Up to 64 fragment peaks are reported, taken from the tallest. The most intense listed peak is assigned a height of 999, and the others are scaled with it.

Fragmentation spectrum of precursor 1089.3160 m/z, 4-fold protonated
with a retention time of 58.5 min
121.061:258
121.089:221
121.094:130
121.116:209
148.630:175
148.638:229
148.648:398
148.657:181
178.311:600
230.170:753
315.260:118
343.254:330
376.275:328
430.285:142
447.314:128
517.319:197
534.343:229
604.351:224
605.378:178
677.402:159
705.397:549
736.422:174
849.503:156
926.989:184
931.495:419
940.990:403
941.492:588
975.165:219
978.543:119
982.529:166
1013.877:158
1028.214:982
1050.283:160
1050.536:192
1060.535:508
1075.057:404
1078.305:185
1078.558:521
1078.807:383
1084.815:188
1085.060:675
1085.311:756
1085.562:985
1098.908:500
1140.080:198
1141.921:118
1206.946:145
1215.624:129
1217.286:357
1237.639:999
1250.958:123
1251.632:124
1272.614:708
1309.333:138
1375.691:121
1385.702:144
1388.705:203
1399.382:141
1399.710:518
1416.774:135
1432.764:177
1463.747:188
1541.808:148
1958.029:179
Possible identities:
#1 (tmt)-LSSSTPEEPDHNK(tmt)PVEGTETATRPATNAELMASAK(tmt) (0.99)
Formula: C176[13C]12H308N47[15N]3O65S
Monoisotopic mass: 4353.2367 Da
Error: -0.4 ppm
Backbone bonds with an ion: 19 of 34
Measured neutral mass: 4353.235 Da
What each peak is:
| m/z | ion |
|---|---|
| 376.275 | y1 |
| 447.314 | y2 |
| 534.343 | y3 |
| 605.378 | y4 |
| 736.422 | y5 |
| 849.503 | y6 |
| 978.543 | y7 |
| 1432.764 | y12 |
| 1075.057 | y19++ |
| 1237.639 | y22++ |
| 982.529 | y24+++ |
| 1541.808 | y25++ |
| 1028.214 | y25+++ |
| 1098.908 | y27+++ |
| 1141.921 | y28+++ |
| 1217.286 | y30+++ |
| 343.254 | b1 |
| 430.285 | b2 |
| 517.319 | b3 |
| 604.351 | b4 |
| 705.397 | b5 |
| 931.495 | b7 |
| 1060.535 | b8 |
| 1272.614 | b10 |
| 940.990 | b13++ |
| 1206.946 | b30+++ |
| 315.260 | a1 |
| 677.402 | a5 |
| 1084.815 | precursor-H2O++++ |
| 1085.060 | precursor-NH3++++ |
| 230.170 | cleaved tag |
| 941.492 | b13++ iso1 |
| 1085.311 | precursor-NH3++++ iso1 |
| 1085.562 | precursor-NH3++++ iso2 |

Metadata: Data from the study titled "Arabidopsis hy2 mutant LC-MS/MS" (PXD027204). The sample was prepared from Arabidopsis thaliana. Experimental condition: strain: Col-4; material: seedlings; genotype: wild type; medium: half-strength Murashige and Skoog, 1% sucrose, agar; fraction: 5. Digest: trypsin. Fragment spectra were generated by HCD and measured on Orbitrap Fusion Lumos.